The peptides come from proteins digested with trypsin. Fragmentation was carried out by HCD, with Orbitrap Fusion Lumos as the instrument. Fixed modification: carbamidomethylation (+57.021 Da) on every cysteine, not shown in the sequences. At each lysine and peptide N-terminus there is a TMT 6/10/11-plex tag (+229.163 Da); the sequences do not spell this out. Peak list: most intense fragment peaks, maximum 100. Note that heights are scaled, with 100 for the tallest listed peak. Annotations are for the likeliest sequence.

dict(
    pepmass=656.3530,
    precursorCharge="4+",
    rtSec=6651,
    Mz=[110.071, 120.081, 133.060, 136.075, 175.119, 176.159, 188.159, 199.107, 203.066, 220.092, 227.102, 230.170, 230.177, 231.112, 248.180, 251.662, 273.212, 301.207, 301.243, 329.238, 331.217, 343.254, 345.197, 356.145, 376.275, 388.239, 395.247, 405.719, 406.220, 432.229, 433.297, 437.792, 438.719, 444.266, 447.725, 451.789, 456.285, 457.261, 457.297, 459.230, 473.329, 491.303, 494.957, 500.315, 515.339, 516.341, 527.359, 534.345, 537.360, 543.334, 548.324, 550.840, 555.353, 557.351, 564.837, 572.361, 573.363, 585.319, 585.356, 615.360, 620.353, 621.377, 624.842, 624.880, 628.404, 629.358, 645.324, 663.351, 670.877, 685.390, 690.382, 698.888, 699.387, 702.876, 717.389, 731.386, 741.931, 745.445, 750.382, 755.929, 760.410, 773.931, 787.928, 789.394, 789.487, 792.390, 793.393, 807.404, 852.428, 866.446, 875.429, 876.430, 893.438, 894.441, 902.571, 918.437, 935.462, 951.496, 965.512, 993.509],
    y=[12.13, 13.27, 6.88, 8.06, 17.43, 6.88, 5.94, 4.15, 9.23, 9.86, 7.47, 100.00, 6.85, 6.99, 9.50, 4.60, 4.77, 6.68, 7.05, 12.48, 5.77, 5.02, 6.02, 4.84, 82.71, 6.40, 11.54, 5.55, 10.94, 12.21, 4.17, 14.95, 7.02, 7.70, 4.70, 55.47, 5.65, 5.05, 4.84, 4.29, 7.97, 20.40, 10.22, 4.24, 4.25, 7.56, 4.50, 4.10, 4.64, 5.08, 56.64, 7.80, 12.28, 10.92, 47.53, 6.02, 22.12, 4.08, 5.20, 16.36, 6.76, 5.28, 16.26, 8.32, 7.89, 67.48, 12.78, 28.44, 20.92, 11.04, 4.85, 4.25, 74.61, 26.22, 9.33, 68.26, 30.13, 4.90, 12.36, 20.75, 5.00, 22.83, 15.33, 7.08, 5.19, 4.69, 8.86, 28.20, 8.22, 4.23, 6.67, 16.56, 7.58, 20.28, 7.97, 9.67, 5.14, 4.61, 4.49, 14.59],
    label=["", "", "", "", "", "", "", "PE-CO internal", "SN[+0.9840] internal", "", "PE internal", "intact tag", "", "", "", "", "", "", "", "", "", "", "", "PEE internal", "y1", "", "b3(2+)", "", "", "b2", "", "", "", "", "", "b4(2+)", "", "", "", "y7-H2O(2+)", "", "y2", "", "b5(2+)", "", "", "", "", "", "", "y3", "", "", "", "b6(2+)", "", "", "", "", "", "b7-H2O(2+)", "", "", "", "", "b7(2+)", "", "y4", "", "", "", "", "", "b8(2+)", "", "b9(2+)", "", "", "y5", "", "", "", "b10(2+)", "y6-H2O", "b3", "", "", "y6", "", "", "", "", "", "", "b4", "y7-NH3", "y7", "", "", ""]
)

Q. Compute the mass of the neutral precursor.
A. Mass (neutral) 2621.383 Da, computed as (m/z − 1.00728) × 4.

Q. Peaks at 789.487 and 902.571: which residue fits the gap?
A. It works out to 113.084, which fits leucine or isoleucine (L/I) (residue mass 113.084).

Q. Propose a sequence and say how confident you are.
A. SDKLPEEM[+15.9949]GLLQGSN[+0.9840]GDK
Reliability: high
Lower-ranked matches: none close